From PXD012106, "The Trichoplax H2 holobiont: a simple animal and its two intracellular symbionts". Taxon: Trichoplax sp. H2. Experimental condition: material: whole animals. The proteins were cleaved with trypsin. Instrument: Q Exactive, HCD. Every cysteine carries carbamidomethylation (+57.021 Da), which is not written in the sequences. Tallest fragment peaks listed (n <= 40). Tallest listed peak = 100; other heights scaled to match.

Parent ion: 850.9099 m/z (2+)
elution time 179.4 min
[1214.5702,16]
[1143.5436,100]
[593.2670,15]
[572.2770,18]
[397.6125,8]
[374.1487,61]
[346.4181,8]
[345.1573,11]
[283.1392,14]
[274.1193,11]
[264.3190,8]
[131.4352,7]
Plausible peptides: {"VNCIAPGPIADTEGMR": "fairly high"}
Modified residues: only the fixed ones
Formula: C70H117N21O24S2
Theoretical neutral mass: 1699.8022 Da
Error: +1.8 ppm
Intensity explained: 84%
Cleavages seen: 4 of 15
From protein: Peroxisomal 2,4-dienoyl-CoA reductase [(3E)-enoyl-CoA-producing] (TRIADDRAFT_31628, B3S9I0)
Residues: 198-213
Observed mass: 1699.805 Da
Order not shown by the fragments: V1-C3, P6-D11, T12-R16
Fragment assignments: 593.2670 = y5; 1143.5436 = y11; 572.2770 = y11++; 1214.5702 = y12; 374.1487 = b3; 274.1193 = int CI; 345.1573 = int CIA